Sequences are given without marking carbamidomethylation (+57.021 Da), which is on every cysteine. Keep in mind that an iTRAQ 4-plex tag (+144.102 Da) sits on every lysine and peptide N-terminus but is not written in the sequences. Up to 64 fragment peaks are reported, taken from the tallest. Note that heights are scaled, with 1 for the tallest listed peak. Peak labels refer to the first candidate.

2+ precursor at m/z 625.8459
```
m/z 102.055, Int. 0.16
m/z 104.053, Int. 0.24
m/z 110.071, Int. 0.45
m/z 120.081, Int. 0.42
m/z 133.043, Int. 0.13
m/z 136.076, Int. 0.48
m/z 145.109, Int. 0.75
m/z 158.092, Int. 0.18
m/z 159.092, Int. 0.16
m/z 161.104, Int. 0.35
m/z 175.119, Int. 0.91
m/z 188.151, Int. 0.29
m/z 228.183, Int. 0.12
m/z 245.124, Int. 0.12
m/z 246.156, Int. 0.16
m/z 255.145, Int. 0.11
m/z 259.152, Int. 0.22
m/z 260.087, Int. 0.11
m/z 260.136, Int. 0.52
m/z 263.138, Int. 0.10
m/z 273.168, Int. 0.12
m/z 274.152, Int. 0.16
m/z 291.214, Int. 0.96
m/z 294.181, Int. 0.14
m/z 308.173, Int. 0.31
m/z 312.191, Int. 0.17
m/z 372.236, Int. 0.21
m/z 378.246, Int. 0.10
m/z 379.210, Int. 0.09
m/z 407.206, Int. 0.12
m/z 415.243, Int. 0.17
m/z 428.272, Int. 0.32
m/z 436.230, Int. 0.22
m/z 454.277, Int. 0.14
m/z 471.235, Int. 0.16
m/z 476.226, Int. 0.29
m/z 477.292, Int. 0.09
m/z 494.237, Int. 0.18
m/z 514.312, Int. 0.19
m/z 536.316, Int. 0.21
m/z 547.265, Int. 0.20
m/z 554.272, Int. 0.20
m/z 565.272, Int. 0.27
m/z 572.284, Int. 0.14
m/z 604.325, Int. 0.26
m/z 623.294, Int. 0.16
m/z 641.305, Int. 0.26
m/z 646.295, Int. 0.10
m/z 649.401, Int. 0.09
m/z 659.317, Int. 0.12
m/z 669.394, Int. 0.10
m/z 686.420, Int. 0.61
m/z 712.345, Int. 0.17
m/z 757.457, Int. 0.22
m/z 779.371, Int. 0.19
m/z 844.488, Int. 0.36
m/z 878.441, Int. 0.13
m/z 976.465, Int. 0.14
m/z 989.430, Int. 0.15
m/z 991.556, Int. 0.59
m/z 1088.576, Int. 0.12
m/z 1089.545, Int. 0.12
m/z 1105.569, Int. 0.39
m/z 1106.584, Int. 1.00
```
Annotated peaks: 120.081 = imm. F, 145.109 = tag ion, 158.092 = y1-NH3, 175.119 = y1, 245.124 = y2-NH3, 260.136 = b1, 294.181 = int(PLT-H2O), 312.191 = int(PLT), 379.210 = a2, 407.206 = b2, 476.226 = b3-H2O, 494.237 = b3, 547.265 = b4-H2O, 565.272 = b4, 669.394 = y6-NH3, 686.420 = y6, 757.457 = y7, 844.488 = y8, 991.556 = y9
Best hit: DFSAPLTISR (0.99)
Molecular formula: C53[13C]3H91N14[15N]O17
Calculated mass: 1249.6788 Da
Precursor neutral mass: 1249.677 Da
Residues the ladder does not order: P5-S9

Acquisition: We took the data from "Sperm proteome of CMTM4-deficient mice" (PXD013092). Species: Mus musculus. Sample conditions: material: sperm; itraq mix: Cmtm4 knockout and wild type. Cleavage enzyme: trypsin. Source instrument: Q Exactive.